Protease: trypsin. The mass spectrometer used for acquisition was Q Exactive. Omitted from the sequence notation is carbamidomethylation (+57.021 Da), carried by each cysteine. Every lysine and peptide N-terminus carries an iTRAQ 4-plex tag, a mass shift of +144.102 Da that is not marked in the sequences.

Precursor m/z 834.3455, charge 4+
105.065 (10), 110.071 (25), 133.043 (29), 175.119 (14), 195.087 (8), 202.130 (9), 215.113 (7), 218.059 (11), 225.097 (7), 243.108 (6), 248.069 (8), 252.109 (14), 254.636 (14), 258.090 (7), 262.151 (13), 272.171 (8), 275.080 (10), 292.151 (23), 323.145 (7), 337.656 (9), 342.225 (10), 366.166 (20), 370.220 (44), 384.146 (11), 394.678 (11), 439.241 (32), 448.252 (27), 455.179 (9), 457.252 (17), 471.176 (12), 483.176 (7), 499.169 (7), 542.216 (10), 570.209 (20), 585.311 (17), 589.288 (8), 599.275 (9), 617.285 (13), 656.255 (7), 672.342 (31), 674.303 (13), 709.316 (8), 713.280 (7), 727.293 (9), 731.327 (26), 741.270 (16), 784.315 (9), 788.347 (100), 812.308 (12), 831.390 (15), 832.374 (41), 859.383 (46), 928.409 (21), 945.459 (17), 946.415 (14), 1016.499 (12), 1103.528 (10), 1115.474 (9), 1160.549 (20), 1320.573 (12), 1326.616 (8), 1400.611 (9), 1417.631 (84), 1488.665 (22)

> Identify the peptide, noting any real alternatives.
GPASCGGGASCGGGASCGGHAPCGSALCSHSVSR [0.99]

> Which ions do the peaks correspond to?
110.071 → imm H
133.043 → imm C(cam)
175.119 → y1
195.087 → GH internal
202.130 → b1
218.059 → CG internal
225.097 → SH internal
243.108 → GGGA internal
248.069 → SC internal
252.109 → GGH internal
258.090 → PC internal
262.151 → y2
275.080 → CGG internal
323.145 → GGHA internal
342.225 → a3
370.220 → b3
439.241 → b4-18
448.252 → y4
457.252 → b4
585.311 → y5
589.288 → a5
599.275 → b5-18
617.285 → b5
672.342 → y6
674.303 → b6
709.316 → y13^2+
731.327 → b7
788.347 → b8
831.390 → a9
832.374 → y7
859.383 → b9
928.409 → b10-18
945.459 → y8
946.415 → b10
1016.499 → y9
1103.528 → y10
1160.549 → y11
1320.573 → y12
1400.611 → y13-17
1417.631 → y13
1488.665 → y14